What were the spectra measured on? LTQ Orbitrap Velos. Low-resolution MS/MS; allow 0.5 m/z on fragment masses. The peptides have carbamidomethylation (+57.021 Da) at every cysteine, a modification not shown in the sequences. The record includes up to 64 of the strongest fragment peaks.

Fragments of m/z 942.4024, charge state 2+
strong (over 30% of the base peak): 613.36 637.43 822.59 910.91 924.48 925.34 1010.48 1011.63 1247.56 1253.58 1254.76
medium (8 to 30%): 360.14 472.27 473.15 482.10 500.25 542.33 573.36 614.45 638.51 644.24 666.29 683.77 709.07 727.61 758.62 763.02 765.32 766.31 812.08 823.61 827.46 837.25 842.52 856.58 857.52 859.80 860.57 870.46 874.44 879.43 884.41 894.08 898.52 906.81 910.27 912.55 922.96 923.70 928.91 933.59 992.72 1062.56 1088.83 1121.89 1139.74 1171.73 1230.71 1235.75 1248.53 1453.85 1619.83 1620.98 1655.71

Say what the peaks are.
637.43 [y5], 1253.58 [y11], 822.59 [y7], 1010.48 [y9], 613.36 [b6-H2O], 1254.76 [y11 13C], 1247.56 [b12], 1011.63 [y9 13C], 765.32 [y6], 874.44 [b8], 823.61 [y7 13C], 1230.71 [b12-NH3], 1139.74 [y10], 1248.53 [b12 13C], 1062.56 [b10], 500.25 [b5-H2O], 923.70 [y8], 360.14 [b3], 763.02 [y14^2+], 638.51 [y5 13C], 766.31 [y6 13C], 1620.98 [b15 13C], 1619.83 [b15], 614.45 [b6-H2O 13C], 727.61 [y13^2+], 1453.85 [y13], 933.59 [prec-H2O^2+]

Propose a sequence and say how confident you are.
DEDASINESTGKPQM[Oxidation]VM[Oxidation]
How sure: 98%

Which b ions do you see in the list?
b3, b8, b10, b12 and b15.

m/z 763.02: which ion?
m/z 763.02 is identified as y14^2+, representing the last 14 residues (ASINESTGKPQMVM), charge 2+.

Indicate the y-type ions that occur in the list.
y5, y6, y7, y8, y9, y10, y11, y13 and y14.